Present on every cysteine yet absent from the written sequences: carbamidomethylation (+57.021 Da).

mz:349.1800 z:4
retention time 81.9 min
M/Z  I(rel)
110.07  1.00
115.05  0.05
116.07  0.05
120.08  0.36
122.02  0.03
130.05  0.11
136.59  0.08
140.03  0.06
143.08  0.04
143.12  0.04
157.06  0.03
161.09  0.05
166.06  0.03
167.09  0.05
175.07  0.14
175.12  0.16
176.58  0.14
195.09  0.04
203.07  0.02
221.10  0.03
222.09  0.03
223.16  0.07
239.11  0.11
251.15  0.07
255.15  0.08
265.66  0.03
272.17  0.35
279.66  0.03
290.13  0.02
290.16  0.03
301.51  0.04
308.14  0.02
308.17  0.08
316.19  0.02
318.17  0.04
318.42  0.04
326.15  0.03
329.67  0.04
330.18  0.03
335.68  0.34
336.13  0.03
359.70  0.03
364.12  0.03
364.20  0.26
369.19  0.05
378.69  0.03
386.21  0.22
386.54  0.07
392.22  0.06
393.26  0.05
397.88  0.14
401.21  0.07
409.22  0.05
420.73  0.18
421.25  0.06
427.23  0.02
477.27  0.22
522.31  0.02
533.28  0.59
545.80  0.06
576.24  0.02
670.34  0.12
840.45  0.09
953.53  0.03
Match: DSTHLGLHFNPR
Assignment confidence: 0.99
Also possible: nothing close
Modified residues: none | Elemental formula: C61H92N20O18 | Mass error: +0.8 ppm | Bonds covered: 10 of 11
Marked peaks: immonium H = 110.07, y4 = 533.28, immonium F = 120.08, y2 = 272.17, y5^2 = 335.68, y9^3 = 364.20, y8^2 = 477.27, y3 = 386.21, y7^2 = 420.73, y1 = 175.12, a2 = 175.07, y10^3 = 397.88, y5 = 670.34, int. TH = 239.11, y7 = 840.45, y2-NH3 = 255.15, y2^2 = 136.59, int. HLG = 308.17, int. HL = 251.15, int. HL-CO = 223.16, y6^2 = 392.22, int. HLGL = 421.25, y9^2 = 545.80, y3-NH3 = 369.19, int. THLG = 409.22, y8 = 953.53, int. STH = 326.15, int. TH-H2O = 221.10, int. STH-H2O = 308.14, b2 = 203.07

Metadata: Conditions of this sample: organism: Gallus gallus; fraction: high-pH fraction 7. Protein digestion was performed with trypsin. Fragmentation by HCD; spectra measured on Q Exactive.